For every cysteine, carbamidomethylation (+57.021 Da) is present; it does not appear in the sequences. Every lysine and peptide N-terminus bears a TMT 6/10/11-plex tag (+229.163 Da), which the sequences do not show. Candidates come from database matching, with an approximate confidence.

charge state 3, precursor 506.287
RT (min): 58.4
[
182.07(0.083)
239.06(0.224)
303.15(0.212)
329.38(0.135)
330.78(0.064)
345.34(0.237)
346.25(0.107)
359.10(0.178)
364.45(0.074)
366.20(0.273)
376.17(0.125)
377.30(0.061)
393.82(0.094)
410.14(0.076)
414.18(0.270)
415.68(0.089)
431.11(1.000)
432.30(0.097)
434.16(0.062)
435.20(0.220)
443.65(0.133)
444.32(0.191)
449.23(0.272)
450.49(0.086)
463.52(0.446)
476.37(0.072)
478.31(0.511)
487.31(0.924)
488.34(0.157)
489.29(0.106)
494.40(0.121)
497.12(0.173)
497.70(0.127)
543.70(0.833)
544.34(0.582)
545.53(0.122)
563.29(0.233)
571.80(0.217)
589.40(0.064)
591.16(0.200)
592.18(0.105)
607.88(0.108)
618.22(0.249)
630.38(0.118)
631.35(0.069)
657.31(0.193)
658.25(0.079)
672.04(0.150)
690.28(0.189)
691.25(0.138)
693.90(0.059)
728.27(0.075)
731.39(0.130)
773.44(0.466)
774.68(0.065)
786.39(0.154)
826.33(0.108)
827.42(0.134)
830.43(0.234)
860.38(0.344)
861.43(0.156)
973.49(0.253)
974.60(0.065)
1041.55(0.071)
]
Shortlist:
  EQMLELLQQR 0.99
Mods: only the fixed ones
Formula: C62[13C]4H114N17[15N]O20S
Protein match: Quinone-dependent D-lactate dehydrogenase (dld, P06149)
Precursor neutral mass: 1515.839 Da
Order taken from the database: Q2-M3
What each peak is: y3 (431.11) | b6 2+ or b2 (487.31) | b7 2+ (543.70) | y4 (544.34) | b6-H2O 2+ (478.31) | b5 (860.38) | y3-NH3 (414.18) | b6 (973.49) | b3 (618.22) | y2 (303.15) | y5 (657.31) | b1 (359.10) | b5 isotope (861.43) | y6 (786.39) | b9 2+ (672.04) | y5 2+ (329.38) | b4 (731.39) | y4 isotope (545.53) | b8 2+ (607.88) | y3 isotope (432.30) | y6 2+ (393.82) | y7 2+ (450.49) | y5 isotope (658.25) | b6 isotope (974.60)

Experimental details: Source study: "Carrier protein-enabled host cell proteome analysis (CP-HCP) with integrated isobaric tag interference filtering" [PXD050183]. The sample is from Escherichia coli. The peptides come from proteins digested with trypsin. Fragmentation was carried out by CID, with Orbitrap Fusion as the instrument. Fragment tolerance: 0.5 m/z.